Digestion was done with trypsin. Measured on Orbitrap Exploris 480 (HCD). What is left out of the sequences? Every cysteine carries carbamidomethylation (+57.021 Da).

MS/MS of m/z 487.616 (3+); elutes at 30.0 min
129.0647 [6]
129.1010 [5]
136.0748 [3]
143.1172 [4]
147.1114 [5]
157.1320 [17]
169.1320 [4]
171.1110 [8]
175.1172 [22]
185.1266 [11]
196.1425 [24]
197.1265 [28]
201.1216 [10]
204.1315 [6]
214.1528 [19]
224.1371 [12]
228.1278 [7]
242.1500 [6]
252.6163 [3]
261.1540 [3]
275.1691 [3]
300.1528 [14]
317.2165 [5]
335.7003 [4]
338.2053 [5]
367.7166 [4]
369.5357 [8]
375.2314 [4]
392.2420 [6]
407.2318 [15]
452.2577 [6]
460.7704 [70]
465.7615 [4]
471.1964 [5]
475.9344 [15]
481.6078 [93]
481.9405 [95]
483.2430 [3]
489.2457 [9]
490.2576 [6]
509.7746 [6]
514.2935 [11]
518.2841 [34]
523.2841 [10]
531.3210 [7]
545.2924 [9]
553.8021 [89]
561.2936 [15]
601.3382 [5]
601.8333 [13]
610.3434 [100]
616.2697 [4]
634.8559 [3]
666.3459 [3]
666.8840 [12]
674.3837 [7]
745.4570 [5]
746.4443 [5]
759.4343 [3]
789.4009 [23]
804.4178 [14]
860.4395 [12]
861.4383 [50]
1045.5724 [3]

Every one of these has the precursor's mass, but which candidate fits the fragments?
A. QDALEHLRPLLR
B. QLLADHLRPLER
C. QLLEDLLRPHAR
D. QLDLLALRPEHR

B (QLLADHLRPLER).

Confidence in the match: 0.99
Fragment annotation: 175.1172 = y1 | 514.2935 = y4 | 335.7003 = y5^2 | 392.2420 = y6^2 | 460.7704 = y7^2 | 518.2841 = y8^2 | 553.8021 = y9^2 | 369.5357 = y9^3 | 610.3434 = y10^2 | 407.2318 = y10^3 | 666.8840 = y11^2 | 242.1500 = b2 | 452.2577 = y7-NH3^2 | 509.7746 = y8-NH3^2 | 545.2924 = y9-NH3^2 | 601.3382 = y10-H2O^2 | 601.8333 = y10-NH3^2 | 224.1371 = b2-H2O | 338.2053 = b3-NH3 | 523.2841 = b5-H2O | 465.7615 = b8-NH3^2 | 634.8559 = b11-H2O^2 | 214.1528 = a2 | 481.6078 = precursor-H2O^3 | 481.9405 = precursor-NH3^3 | 157.1320 = internal LA-CO | 185.1266 = internal LA | 300.1528 = internal LAD